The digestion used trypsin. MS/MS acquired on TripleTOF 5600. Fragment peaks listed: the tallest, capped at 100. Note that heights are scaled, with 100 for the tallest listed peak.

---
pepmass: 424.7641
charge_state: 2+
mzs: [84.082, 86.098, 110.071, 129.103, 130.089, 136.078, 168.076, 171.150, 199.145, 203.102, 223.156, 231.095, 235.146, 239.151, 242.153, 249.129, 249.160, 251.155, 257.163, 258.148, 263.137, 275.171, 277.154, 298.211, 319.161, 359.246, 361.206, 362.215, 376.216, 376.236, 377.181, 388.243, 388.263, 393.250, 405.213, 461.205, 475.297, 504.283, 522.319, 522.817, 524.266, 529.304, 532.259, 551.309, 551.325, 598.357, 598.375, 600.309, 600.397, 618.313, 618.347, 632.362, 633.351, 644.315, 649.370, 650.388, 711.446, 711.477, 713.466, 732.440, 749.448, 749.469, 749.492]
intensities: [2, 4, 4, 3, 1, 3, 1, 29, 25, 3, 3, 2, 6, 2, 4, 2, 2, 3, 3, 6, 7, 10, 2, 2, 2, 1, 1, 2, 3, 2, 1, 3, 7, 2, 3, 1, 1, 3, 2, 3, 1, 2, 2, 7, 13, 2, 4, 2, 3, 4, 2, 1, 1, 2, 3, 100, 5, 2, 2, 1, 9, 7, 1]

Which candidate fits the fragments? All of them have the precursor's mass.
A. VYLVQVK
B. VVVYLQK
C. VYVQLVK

B. Looking at matched b and y ions, we get 4 for A, 7 for B and 2 for C.

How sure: 99%
Peak identities: 275.171 y2; 388.263 y3; 551.325 y4; 650.388 y5; 749.448 y6; 199.145 b2; 298.211 b3; 129.103 y1-18; 130.089 y1-17; 257.163 y2-18; 258.148 y2-17; 633.351 y5-17; 732.440 y6-17; 171.150 a2; 235.146 internal VY-28; 242.153 internal LQ; 249.160 internal YL-28; 263.137 internal VY; 277.154 internal YL; 405.213 internal YLQ; 504.283 internal VYLQ; 86.098 imm. L/I; 136.078 imm. Y